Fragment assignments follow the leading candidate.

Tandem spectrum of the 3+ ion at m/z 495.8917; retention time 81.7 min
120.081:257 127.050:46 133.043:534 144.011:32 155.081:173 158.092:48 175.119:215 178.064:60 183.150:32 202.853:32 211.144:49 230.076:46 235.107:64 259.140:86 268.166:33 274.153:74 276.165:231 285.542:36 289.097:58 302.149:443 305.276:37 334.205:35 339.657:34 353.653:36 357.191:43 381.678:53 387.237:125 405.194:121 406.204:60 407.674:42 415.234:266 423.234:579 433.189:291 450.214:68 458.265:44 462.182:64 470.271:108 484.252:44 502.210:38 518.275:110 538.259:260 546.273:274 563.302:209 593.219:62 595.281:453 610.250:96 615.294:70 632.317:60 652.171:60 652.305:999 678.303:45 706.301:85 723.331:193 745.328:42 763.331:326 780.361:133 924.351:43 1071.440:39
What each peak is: y1 = 175.119, y2 = 276.165, y3 = 423.234, y4 = 538.259, y5 = 595.281, y6 = 652.305, y7 = 780.361, y9 = 1071.440, b2 = 211.144, b3 = 268.166, b4 = 415.234, b5 = 546.273, b6 = 706.301, y1-NH3 = 158.092, y2-NH3 = 259.140, y3-NH3 = 406.204, y7-NH3 = 763.331, y7-H2O^2 = 381.678, y8-NH3^2 = 462.182, a2 = 183.150, a4 = 387.237, a5 = 518.275, a6 = 678.303, internal PG = 155.081, internal GGD = 230.076, internal C[+57.0215]Q = 289.097, internal PGF = 302.149, internal PGFM = 433.189, internal PGFMC[+57.0215] = 593.219, immonium F = 120.081, immonium C(cam) = 133.043
Top hit: IPGFMC[+57.0215]QGGDFTR (prob. 0.99)
PTMs: carbamidomethylation on C6
Elemental formula: C64H96N18O19S2
Monoisotopic mass: 1484.6541 Da
Intensity explained: 78%
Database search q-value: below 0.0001
Termini: one end was not made by the enzyme
Residues the ladder does not order: I1-P2

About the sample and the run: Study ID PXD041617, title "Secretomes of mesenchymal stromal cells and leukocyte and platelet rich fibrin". This one is from Homo sapiens. Recorded for this sample: material: L-PRF conditioned medium; extract: conditioned medium, 3 kDa ultrafiltration. Proteolytic enzyme: trypsin. The measurements used LTQ Orbitrap Elite as the mass spectrometer and HCD for fragmentation.